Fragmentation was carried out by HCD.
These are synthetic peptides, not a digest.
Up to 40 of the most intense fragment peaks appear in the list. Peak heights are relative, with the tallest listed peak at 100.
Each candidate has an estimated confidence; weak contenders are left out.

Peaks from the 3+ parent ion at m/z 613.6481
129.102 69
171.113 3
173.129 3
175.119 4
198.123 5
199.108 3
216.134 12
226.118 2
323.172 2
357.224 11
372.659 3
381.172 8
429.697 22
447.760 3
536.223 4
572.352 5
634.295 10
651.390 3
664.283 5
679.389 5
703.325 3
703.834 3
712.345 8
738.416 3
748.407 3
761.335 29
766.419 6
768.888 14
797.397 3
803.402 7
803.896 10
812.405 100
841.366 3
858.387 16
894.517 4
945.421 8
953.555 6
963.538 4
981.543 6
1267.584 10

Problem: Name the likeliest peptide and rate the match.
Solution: SKSIRPPQSPPQNC(cam)SR
Estimated confidence: secure
Other candidates: none found

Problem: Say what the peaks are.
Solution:
812.405	y14^2+
761.335	y6
429.697	y7^2+
858.387	y7
768.888	y13^2+
216.134	b2
357.224	int SIR
1267.584	y11
634.295	y11^2+
803.896	y14-NH3^2+
945.421	y8
712.345	y12^2+
381.172	y6^2+
803.402	y14-H2O^2+
953.555	a9
981.543	b9
664.283	y5
198.123	b2-H2O
572.352	b5
536.223	y4
963.538	b9-H2O
894.517	b8
175.119	y1
703.834	y12-NH3^2+
841.366	y7-NH3
199.108	b2-NH3
447.760	b8^2+
651.390	b6-H2O
372.659	y6-NH3^2+
323.172	int PPQ
226.118	int PQ

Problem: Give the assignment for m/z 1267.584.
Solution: Peak m/z 1267.584 -> y11: the last 11 residues (PPQSPPQNCSR), charge 1+.

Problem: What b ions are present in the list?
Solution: b2, b5, b8 and b9.

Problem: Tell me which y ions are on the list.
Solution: y1, y4, y5, y6, y7, y8, y11, y12, y13 and y14.

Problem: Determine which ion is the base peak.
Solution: m/z 812.405 corresponds to y14^2+, i.e. the last 14 residues (SIRPPQSPPQNCSR), charge 2+.